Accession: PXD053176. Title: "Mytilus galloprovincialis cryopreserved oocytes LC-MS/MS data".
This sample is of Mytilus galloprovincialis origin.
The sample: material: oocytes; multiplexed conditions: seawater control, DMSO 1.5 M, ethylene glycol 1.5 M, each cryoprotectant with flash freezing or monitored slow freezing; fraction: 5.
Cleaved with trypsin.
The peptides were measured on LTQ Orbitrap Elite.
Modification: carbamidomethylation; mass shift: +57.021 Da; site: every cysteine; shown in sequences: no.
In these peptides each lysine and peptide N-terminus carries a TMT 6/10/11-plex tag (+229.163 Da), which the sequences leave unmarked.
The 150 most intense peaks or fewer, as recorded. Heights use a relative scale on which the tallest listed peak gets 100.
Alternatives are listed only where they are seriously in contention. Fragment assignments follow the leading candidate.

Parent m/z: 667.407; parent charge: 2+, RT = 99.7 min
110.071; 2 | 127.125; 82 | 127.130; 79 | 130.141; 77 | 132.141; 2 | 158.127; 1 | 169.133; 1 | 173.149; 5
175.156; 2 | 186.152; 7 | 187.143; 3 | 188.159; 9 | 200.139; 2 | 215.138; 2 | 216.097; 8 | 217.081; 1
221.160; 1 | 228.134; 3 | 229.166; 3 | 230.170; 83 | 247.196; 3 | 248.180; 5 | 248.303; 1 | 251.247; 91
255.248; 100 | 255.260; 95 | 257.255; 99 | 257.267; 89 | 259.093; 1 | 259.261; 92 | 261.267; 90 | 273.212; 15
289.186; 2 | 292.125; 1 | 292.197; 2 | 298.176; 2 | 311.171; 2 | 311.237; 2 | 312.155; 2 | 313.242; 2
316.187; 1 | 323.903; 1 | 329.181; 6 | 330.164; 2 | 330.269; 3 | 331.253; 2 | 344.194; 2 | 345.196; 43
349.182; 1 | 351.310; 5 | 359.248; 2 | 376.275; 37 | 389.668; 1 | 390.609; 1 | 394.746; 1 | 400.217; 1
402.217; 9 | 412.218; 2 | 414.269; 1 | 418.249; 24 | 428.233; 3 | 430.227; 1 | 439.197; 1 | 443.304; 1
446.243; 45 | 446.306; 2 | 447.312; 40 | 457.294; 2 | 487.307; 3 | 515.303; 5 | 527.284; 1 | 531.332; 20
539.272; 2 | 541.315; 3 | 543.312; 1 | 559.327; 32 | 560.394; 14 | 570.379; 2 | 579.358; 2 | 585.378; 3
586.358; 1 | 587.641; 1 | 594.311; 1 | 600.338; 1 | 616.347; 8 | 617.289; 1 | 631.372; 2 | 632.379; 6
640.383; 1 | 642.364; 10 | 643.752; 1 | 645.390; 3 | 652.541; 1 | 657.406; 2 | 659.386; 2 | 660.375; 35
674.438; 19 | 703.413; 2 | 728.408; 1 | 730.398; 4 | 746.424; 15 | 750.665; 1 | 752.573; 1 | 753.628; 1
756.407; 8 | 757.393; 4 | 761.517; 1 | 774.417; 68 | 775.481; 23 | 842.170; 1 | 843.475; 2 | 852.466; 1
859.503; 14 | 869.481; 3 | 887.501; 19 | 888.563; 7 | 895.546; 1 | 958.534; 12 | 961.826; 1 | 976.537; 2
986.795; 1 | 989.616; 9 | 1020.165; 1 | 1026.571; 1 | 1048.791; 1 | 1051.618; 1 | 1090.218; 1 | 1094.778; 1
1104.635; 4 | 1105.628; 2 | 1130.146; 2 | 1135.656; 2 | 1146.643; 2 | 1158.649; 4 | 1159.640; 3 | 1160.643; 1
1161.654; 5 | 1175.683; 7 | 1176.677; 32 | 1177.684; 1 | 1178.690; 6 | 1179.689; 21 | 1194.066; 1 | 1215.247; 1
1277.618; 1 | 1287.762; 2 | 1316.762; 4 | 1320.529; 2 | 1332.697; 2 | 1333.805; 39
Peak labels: {"127.125": "reporter ion", "127.130": "reporter ion", "130.141": "reporter ion", "230.170": "tag ion", "298.176": "internal-TLT-H2O", "311.171": "internal-LTN-H2O", "316.187": "internal-TLT", "329.181": "internal-LTN", "345.196": "b1", "359.248": "y1-NH3", "376.275": "y1", "400.217": "internal-TNIA", "418.249": "a2", "428.233": "b2-H2O", "430.227": "internal-TLTN", "446.243": "b2", "447.312": "y2", "531.332": "a3", "541.315": "b3-H2O", "559.327": "b3", "560.394": "y3", "632.379": "a4", "642.364": "b4-H2O", "657.406": "y4-NH3", "660.375": "b4", "674.438": "y4", "746.424": "a5", "756.407": "b5-H2O", "757.393": "b5-NH3", "774.417": "b5", "775.481": "y5", "859.503": "a6", "887.501": "b6", "888.563": "y6", "958.534": "b7", "989.616": "y7", "1333.805": "prec"}
Candidates:
- DTLTNIAK, very high
Molecular formula: C53[13C]8H106N12[15N]2O18
Calculated mass: 1332.8019 Da
Bonds covered: 7 of 7
From protein: Oligomycin sensitivity conferral protein (MGAL_10B052237, A0A8B6F8A8)
Order taken from the database: none